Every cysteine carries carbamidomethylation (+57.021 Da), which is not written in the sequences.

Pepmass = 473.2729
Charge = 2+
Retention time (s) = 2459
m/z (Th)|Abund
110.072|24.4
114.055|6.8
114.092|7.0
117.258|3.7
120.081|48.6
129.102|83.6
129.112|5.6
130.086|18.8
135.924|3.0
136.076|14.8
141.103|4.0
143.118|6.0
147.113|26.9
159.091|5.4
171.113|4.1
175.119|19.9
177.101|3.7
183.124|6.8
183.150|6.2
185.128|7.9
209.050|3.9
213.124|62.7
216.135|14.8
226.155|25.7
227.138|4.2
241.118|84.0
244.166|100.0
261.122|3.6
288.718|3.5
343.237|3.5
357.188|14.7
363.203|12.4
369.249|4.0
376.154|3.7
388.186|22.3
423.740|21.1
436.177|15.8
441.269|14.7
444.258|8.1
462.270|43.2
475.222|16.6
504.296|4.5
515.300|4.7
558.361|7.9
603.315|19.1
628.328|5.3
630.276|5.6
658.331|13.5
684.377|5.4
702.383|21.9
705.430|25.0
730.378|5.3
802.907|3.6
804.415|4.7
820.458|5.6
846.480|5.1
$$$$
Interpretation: [Delta:H(2)C(2)]-VDFSKVPK - probable, 85%; alternatively none of these - unlikely, 15%
Explained intensity: 70%
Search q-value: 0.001
Measured neutral mass: 944.531 Da
Peak assignments: Imm-F (120.081) | y1-H2O (129.102) | y1-NH3 (130.086) | y1 (147.113) | a2 (213.124) | int. SK (216.135) | y2-H2O (226.155) | y2-NH3 (227.138) | b2 (241.118) | y2 (244.166) | y3 (343.237) | int. FSK (363.203) | b3 (388.186) | int. FSKV (462.270) | b4 (475.222) | y5 (558.361) | b5 (603.315) | b6-H2O (684.377) | b6 (702.383) | y6 (705.430) | y7 (820.458)

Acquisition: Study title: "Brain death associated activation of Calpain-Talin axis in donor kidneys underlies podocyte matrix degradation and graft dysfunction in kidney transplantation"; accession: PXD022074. Organism: Homo sapiens. Experimental condition: run type: fraction series; material: kidney cortex biopsy, pooled; fraction: gel slice 15. The protease here was trypsin. Measured on Q Exactive HF.